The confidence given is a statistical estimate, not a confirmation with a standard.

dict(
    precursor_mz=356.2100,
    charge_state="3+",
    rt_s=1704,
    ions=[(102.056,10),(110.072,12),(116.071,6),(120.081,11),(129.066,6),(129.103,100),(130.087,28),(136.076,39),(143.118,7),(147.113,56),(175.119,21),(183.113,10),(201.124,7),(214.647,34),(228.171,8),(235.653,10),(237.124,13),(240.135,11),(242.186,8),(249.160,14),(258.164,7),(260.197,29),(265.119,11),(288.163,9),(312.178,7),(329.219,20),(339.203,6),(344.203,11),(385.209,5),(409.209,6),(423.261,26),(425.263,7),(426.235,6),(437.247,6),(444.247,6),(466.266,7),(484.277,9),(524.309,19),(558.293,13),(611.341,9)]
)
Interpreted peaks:
147.11,y1 +K
260.20,y2 +I
423.26,y3 +Y
524.31,y4 +T
611.34,y5 +S
484.28,y8++ +KEV
228.17,b2 +VK
129.10,y1-H2O
130.09,y1-NH3
242.19,y2-H2O
339.20,b3-H2O
329.22,a3
444.25,int. KEVS
102.06,immonium E
136.08,immonium Y
Sequence: VKEVSTYIK - 0.99
Elemental formula: C49H83N11O15
Measured neutral mass: 1065.608 Da
Order not fixed by the main ion series: E3-V4

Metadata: Sample from Homo sapiens. Conditions of this sample: strain: K562; material: cytoplasmic fraction; extract: total protein; method: nanoLC-MS/MS Q Exactive Plus, data-dependent. The spectra were recorded with HCD fragmentation.